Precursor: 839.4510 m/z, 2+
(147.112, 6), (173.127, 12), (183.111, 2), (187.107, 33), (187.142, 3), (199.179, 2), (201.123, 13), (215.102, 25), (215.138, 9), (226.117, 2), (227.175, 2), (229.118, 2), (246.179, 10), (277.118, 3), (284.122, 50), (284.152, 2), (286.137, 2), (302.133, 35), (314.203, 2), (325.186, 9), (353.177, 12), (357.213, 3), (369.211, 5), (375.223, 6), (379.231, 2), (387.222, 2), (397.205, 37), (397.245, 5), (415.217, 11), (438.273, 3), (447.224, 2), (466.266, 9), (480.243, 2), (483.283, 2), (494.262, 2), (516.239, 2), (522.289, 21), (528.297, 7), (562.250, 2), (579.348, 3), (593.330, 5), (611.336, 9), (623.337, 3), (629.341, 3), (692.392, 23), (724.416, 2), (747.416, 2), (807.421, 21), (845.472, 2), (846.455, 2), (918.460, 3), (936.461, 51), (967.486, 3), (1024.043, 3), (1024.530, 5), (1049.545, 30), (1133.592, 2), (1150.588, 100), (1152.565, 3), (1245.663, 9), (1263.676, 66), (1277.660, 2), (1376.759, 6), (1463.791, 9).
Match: DVSILTIEDGIFEVK (0.99)
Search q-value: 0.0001; Residues whose order the peaks leave open: D1-V2, G10-I11
Ions assigned: {"147.112": "y1+", "173.127": "int. SI-CO", "183.111": "int. SI-H2O", "187.107": "a2+", "187.142": "int. LT-CO", "199.179": "int. IL-CO", "201.123": "int. SI", "215.102": "b2+", "215.138": "int. LT", "227.175": "int. IL", "229.118": "int. EV", "246.179": "y2+", "277.118": "int. FE", "284.122": "b3-H2O+", "286.137": "int. DGI", "302.133": "b3+", "314.203": "int. SIL", "357.213": "y3-H2O+", "375.223": "y3+", "387.222": "a4+", "397.205": "b4-H2O+", "415.217": "b4+", "447.224": "int. GIFE", "522.289": "y4+", "528.297": "b5+", "611.336": "b6-H2O+", "623.337": "y11-H2O++", "629.341": "b6+", "692.392": "y6+", "724.416": "b7-H2O+", "807.421": "y7+", "918.460": "y8-H2O+", "936.461": "y8+", "1049.545": "y9+", "1150.588": "y10+", "1245.663": "y11-H2O+", "1263.676": "y11+", "1376.759": "y12+", "1463.791": "y13+"}

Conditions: The analysed material came from Homo sapiens. The sample: strain: HCT116; material: cells; treatment: doxorubicin and biotin; dose: doxorubicin 1 µM; biotin 50 µM; time: 24 h; medium: McCoy's 5A with dialyzed FBS; extract: streptavidin enrichment of biotinylated proteins. Enzyme: trypsin. Which instrument? Q Exactive. Peaks come from MaxQuant's processed lists, in which most multiply charged fragments are given as 1+.